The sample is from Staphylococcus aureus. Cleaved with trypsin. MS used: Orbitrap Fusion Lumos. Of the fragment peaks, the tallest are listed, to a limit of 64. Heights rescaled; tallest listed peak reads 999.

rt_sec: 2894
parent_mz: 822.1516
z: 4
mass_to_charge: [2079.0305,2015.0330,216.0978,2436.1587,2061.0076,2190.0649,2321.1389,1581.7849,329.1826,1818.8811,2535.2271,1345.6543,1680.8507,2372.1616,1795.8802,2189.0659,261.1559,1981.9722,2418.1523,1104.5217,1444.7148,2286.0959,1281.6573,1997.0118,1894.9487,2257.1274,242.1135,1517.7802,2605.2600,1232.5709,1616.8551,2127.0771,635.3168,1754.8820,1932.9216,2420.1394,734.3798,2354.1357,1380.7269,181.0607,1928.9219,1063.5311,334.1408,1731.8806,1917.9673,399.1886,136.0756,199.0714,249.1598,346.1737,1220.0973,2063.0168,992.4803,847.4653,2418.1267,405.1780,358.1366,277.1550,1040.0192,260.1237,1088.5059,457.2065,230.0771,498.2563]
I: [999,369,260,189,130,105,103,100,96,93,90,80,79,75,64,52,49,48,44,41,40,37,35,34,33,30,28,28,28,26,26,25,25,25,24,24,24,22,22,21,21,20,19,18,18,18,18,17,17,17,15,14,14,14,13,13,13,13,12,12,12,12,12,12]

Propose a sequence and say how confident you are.
SQIYSTAVDNQPSVDVHVLQGERPM(ox)AADNK (confidence 99%)

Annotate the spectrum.
136.0756 -> Imm-Y; 199.0714 -> b2-NH3; 216.0978 -> b2; 230.0771 -> internal-DN; 242.1135 -> internal-STA-H2O; 249.1598 -> internal-IY-CO; 260.1237 -> internal-STA; 261.1559 -> y2; 277.1550 -> internal-IY; 329.1826 -> b3; 358.1366 -> internal-DNQ; 399.1886 -> internal-PSVD; 457.2065 -> internal-VDNQ; 498.2563 -> internal-PSVDV; 635.3168 -> internal-PSVDVH; 1040.0192 -> y19^2+; 1104.5217 -> y10; 1232.5709 -> y11; 1281.6573 -> y12-CH4SO; 1345.6543 -> y12; 1380.7269 -> y13-CH4SO; 1444.7148 -> y13; 1517.7802 -> y14-CH4SO; 1581.7849 -> y14; 1616.8551 -> y15-CH4SO; 1680.8507 -> y15; 1731.8806 -> y16-CH4SO; 1795.8802 -> y16; 1894.9487 -> y17; 1981.9722 -> y18; 2015.0330 -> y19-CH4SO; 2061.0076 -> y19-H2O; 2079.0305 -> y19; 2189.0659 -> y20-H2O; 2190.0649 -> y20-NH3; 2257.1274 -> y21-CH4SO; 2321.1389 -> y21; 2372.1616 -> y22-CH4SO; 2418.1523 -> y22-H2O; 2436.1587 -> y22; 2535.2271 -> y23

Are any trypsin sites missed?
The peptide contains none.

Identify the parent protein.
Chaperone protein DnaK (dnaK, P45554), residues 393 to 422.

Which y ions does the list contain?
y2, y10, y11, y12, y13, y14, y15, y16, y17, y18, y19, y21, y22 and y23.